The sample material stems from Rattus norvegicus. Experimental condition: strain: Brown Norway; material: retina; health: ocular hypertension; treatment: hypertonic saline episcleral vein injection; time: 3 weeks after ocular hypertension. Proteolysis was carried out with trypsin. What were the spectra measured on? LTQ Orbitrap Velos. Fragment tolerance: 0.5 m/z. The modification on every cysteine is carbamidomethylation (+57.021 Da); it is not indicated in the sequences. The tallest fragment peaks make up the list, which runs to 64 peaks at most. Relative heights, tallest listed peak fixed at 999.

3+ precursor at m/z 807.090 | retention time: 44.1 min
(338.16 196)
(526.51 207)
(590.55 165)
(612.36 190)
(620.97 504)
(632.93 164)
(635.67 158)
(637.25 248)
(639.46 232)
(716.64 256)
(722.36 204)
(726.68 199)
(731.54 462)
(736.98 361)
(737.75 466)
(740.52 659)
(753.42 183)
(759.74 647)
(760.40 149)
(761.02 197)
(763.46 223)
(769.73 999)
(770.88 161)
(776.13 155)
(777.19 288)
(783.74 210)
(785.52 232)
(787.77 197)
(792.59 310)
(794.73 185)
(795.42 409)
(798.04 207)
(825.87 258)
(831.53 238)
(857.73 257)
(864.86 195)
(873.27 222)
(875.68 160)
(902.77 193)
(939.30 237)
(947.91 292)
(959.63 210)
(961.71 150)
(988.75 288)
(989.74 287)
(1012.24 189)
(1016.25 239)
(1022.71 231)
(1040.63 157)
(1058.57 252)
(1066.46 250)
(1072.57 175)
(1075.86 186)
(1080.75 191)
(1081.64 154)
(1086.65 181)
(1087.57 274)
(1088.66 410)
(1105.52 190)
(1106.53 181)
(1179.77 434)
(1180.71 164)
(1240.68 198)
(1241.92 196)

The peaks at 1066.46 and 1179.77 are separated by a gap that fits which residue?
The peaks are 113.31 apart, matching leucine or isoleucine (L/I) with residue mass 113.08.

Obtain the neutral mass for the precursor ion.
It is 2418.248 Da, since (m/z − 1.00728) × 3 gives that value.

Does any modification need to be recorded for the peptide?
Negative.

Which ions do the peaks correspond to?
- y20+++ or y14++, 769.73
- y11++, 620.97
- b10, 1179.77
- b14++, 795.42
- y17++, 947.91
- y6, 716.64
- b9, 1066.46
- y7, 831.53
- y8, 959.63
- b4, 526.51
- y11, 1240.68
- y2, 338.16
- y19++, 1105.52
- y18++, 1012.24
- b6, 753.42
- y9, 1072.57
- b10++, 590.55
- b10 isotope, 1180.71

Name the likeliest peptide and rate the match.
1) IPWEQVQGQLPALQDAGHLYR [secure, 99%]

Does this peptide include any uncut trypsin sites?
None were missed.

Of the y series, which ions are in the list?
y2, y6, y7, y8, y9, y11, y17, y18 and y19.